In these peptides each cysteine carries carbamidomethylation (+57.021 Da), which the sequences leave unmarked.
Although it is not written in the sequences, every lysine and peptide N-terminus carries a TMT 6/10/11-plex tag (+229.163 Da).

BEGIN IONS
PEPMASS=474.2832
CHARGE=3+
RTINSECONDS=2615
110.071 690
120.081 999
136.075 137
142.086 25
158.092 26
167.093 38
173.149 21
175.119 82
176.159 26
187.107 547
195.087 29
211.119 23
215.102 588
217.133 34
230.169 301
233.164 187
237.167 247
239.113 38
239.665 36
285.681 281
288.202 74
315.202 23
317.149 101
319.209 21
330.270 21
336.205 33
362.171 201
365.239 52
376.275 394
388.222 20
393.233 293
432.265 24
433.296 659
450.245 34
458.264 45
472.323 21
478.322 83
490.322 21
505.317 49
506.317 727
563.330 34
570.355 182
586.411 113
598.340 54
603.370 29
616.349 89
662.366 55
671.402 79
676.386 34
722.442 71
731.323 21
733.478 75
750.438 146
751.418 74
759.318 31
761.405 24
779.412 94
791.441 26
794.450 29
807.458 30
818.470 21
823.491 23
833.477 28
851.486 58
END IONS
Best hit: YIPFTHGK (99%)
Mods: only the fixed ones
Formula: C63[13C]8H107N13[15N]2O15
Calculated monoisotopic mass: 1419.8280 Da
Share of listed intensity explained: 63%
Bonds covered: 7 of 7
Source protein: Protein RER1 (Rer1, Q9CQU3)
Residues: 174-181
Species: Mus musculus
Measured neutral mass: 1419.828 Da
Residues whose order the peaks leave open: none
Fragment annotation: 120.08 = immonium F | 506.32 = b2 | 110.07 = immonium H | 433.30 = y2 | 376.28 = y1 | 230.17 = tag ion | 393.23 = b1 | 285.68 = y3^2+ | 570.36 = y3 | 750.44 = b4 | 136.08 = immonium Y | 478.32 = a2 | 671.40 = y4 | 722.44 = a4 | 851.49 = b5 | 365.24 = a1 | 458.26 = y6^2+ | 167.09 = internal-HG-28 | 239.11 = internal-TH | 336.21 = y4^2+ | 195.09 = internal-HG | 603.37 = b3 | 833.48 = b5-18 | 823.49 = a5 | 211.12 = internal-TH-28 | 818.47 = y5

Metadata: Derived from Mus musculus. Conditions of this sample: strain: C57BL/6N; sex: male and female mixed in TMT set. Protease used: trypsin. These are HCD spectra acquired on Orbitrap Exploris 240.